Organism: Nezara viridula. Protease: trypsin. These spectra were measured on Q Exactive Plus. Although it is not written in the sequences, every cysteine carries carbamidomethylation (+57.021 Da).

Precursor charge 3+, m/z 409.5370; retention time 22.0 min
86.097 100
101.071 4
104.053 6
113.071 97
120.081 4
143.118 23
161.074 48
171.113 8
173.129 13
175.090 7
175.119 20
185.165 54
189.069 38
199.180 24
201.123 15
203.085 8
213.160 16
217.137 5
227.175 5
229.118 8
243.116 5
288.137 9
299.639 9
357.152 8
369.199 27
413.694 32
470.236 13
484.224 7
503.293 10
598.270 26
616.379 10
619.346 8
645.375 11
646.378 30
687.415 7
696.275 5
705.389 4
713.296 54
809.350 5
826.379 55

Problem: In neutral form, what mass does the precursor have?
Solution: 1225.589 Da, which is the difference m/z − 1.00728 multiplied by 3.

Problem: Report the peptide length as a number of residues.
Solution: 11 residues long.

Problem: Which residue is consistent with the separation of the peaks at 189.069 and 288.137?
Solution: That is a gap of 99.068, so it matches valine (V) (residue mass 99.068).

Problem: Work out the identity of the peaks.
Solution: y_1 at 175.119 | y_3 at 369.199 | y_4 at 484.224 | y_5 at 598.270 | y_5 2+ at 299.639 | y_6 at 713.296 | y_6 2+ at 357.152 | y_7 at 826.379 | y_7 2+ at 413.694 | y_8 2+ at 470.236 | b_2 at 189.069 | b_3 at 288.137 | y_6-NH3 at 696.275 | y_7-NH3 at 809.350 | a_2 at 161.074 | VI-CO internal at 185.165 | IL-CO internal at 199.180 | LD-CO internal at 201.123 | VI internal at 213.160 | IL internal at 227.175 | LD internal at 229.118 | imm(L/I) at 86.097 | imm(M) at 104.053

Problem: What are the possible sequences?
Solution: GMVILDNDGHR 99%

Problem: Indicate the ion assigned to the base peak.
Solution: Assignment for m/z 86.097: imm(L/I), i.e. the immonium ion of leucine or isoleucine.

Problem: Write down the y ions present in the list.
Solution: y1, y3, y4, y5, y6, y7 and y8.